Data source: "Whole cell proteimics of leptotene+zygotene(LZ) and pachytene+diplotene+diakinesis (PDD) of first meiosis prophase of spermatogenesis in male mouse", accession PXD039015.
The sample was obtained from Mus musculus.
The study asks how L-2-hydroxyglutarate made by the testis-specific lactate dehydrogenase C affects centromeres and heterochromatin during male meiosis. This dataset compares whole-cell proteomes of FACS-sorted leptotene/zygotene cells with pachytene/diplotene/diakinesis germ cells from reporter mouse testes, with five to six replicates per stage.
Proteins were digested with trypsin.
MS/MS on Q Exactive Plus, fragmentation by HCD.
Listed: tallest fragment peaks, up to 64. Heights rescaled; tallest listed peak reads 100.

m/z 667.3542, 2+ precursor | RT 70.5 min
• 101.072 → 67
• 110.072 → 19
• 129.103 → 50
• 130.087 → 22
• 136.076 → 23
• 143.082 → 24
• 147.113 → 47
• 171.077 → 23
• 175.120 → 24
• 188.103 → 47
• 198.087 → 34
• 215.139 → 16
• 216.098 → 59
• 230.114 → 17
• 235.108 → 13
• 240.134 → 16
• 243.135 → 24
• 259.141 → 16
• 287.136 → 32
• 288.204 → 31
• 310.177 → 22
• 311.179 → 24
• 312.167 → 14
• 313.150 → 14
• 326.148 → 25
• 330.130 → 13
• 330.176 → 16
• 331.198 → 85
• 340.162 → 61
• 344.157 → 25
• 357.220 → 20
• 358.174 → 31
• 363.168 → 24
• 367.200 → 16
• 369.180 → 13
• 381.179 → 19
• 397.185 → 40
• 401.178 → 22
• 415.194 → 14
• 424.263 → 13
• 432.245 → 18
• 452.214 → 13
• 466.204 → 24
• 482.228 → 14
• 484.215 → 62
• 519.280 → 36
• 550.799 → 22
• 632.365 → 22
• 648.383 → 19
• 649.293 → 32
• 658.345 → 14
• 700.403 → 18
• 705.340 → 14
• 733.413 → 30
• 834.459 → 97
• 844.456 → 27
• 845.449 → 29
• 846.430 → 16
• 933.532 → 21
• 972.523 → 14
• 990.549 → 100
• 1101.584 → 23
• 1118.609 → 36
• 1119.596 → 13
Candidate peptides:
1) NTQGVTTISTPSK, firm, 99%
Mods: none; Formula: C55H96N16O22; Mass error: +4.0 ppm; Share of listed intensity explained: 53%; Backbone bonds with an ion: 10 of 12; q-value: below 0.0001; Protein: Integrator complex subunit 2 (Ints2, Q80UK8); Position in protein: 959-971; Precursor neutral mass: 1332.694 Da; Order taken from the database: N1-T2, P11-S12
Peaks accounted for:
147.113	y(1)
331.198	y(3)
432.245	y(4)
519.280	y(5)
632.365	y(6)
733.413	y(7)
834.459	y(8)
933.532	y(9)
990.549	y(10)
1118.609	y(11)
216.098	b(2)
344.157	b(3)
401.178	b(4)
129.103	y(1)-H2O
130.087	y(1)-NH3
1101.584	y(11)-NH3
550.799	y(11)-H2O++
198.087	b(2)-H2O
326.148	b(3)-H2O
188.103	a(2)
658.345	p-H2O++
215.139	internal TI
230.114	internal TQ
287.136	internal TQG
101.072	imm. Q